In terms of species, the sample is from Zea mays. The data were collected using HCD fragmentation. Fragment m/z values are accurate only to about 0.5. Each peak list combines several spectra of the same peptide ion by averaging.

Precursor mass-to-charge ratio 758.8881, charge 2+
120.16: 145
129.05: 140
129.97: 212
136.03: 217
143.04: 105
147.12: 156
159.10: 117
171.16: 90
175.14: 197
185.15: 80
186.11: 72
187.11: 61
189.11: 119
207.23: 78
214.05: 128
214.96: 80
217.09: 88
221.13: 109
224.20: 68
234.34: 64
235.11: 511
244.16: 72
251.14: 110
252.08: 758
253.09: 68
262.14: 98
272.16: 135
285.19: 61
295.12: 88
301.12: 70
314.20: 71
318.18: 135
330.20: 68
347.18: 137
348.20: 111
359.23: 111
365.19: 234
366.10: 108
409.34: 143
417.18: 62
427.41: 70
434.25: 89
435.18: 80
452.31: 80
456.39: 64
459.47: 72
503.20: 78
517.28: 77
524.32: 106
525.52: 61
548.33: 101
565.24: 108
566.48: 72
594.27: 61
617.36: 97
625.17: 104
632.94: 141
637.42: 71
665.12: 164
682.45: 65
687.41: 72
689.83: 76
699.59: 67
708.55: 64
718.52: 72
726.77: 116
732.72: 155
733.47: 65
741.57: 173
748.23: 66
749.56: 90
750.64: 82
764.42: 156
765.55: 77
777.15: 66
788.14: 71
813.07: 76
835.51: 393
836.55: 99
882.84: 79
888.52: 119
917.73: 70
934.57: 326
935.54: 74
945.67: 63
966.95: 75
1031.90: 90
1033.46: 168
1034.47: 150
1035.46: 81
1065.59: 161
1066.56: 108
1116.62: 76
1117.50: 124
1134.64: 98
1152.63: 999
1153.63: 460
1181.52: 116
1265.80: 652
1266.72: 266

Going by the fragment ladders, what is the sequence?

The 2+ precursor at m/z 758.8881 corresponds to a neutral mass of 1515.762 Da.

Series: y; read from: C-terminus; start: water plus a proton (19.018):
y1 175.14: +156.12 = R
y? 503.20: +328.06 = an open gap
y? 617.36: +114.16 = N
y? 764.42: +147.06 = F
y? 835.51: +71.09 = A
y? 934.57: +99.06 = V
y? 1065.59: +131.02 = M
y? 1152.63: +87.04 = S
y? 1265.80: +113.17 = L/I
What remains between the final y ion and the whole peptide (MH+)? 250.97 = possibly H + N (order not shown)

b series read N-terminus first; origin at a proton (1.007):
b2 252.08: +251.07 = possibly H + N (order not shown)
b3 365.19: +113.11 = L/I
b4 452.31: +87.12 = S
b6 682.45: +230.14 = possibly D + D, or E + T, or M + V (order not shown)

Reading, N- to C-terminus: (251.07 Da)LSMVAFN(328.06 Da)R (unresolved stretches are given as masses). L = Leu or Ile.

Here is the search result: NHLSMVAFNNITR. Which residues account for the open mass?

NH weighs 251.102, for the gap of 251.07.
NIT weighs 328.175, for the gap of 328.06.
The peptide's calculated mass is 1515.762 Da.

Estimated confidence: 99%
Peak annotations:
| m/z | ion |
|---|---|
| 175.14 | y1 |
| 503.20 | y4 |
| 617.36 | y5 |
| 764.42 | y6 |
| 835.51 | y7 |
| 934.57 | y8 |
| 1065.59 | y9 |
| 1152.63 | y10 |
| 1265.80 | y11 |
| 252.08 | b2 |
| 365.19 | b3 |
| 452.31 | b4 |
| 682.45 | b6 |
| 1134.64 | y10-H2O |
| 235.11 | b2-NH3 |
| 347.18 | b3-H2O |
| 434.25 | b4-H2O |
| 565.24 | b5-H2O |
| 224.20 | a2 |
| 120.16 | imm. F |
| 765.55 | y6 iso1 |
| 836.55 | y7 iso1 |
| 935.54 | y8 iso1 |
| 1066.56 | y9 iso1 |
| 1153.63 | y10 iso1 |
| 1266.72 | y11 iso1 |